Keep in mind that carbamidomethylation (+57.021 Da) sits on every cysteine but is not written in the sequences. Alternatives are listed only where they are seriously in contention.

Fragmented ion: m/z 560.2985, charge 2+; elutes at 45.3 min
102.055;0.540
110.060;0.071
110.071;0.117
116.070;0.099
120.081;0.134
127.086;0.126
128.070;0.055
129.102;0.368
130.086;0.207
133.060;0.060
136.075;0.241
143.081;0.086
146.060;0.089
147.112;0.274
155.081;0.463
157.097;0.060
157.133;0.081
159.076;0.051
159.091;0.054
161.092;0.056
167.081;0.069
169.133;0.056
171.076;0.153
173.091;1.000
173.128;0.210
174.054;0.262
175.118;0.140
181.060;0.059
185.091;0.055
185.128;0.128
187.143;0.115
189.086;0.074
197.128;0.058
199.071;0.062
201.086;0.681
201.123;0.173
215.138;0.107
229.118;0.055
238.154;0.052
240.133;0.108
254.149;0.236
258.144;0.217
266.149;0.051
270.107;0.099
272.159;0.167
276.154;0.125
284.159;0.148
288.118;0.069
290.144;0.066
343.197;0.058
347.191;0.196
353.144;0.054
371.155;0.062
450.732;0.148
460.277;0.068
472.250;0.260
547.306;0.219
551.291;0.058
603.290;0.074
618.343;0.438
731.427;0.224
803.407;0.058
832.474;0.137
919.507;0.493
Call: AESTLASLAEK - very high, 99%
Modifications: none
Molecular formula: C47H82N12O19
Calculated monoisotopic mass: 1118.5819 Da
Mass error: +0.5 ppm
Cleavages seen: 9 of 10
Protein: Hypoxia up-regulated protein 1 (Bm5992, A0A0H5SB56)
Order not shown by the fragments: A1-E2
Annotated peaks:
imm E 102.055
y1-H2O 129.102
y1-NH3 130.086
y1 147.112
internal-LA-CO 157.133
internal-AS 159.076
internal-ST-CO 161.092
internal-ST-H2O 171.076
a2 173.091
internal-SL-CO 173.128
internal-LA 185.128
internal-TL-CO 187.143
internal-ST 189.086
internal-TL-H2O 197.128
b2 201.086
internal-SL 201.123
internal-TL 215.138
internal-LAS-H2O 254.149
y2-H2O 258.144
b3-H2O 270.107
internal-LAS 272.159
y2 276.154
b3 288.118
internal-ASLA 343.197
y3 347.191
b4-H2O 371.155
y4 460.277
y5 547.306
prec-H2O(2+) 551.291
y6 618.343
y7 731.427
y8 832.474
y9 919.507

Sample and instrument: The sample material stems from Brugia malayi. The study maps N-linked glycosylation sites across the proteome of the filarial parasite Brugia malayi at three host stages: adult female worms, adult male worms and microfilariae. Tryptic peptides were deglycosylated with PNGase F in 18O water, either without enrichment (total) or after Fbs1-GYR enrichment of N-glycopeptides. Each stage sample was a pooled lysate analysed in technical triplicate. Conditions of this sample: material: microfilariae; time: microfilariae; treatment: PNGase F deglycosylation in 18O water; extract: total tryptic peptides (no enrichment). The digest was prepared with trypsin. Fragmentation: HCD; instrument: Q Exactive.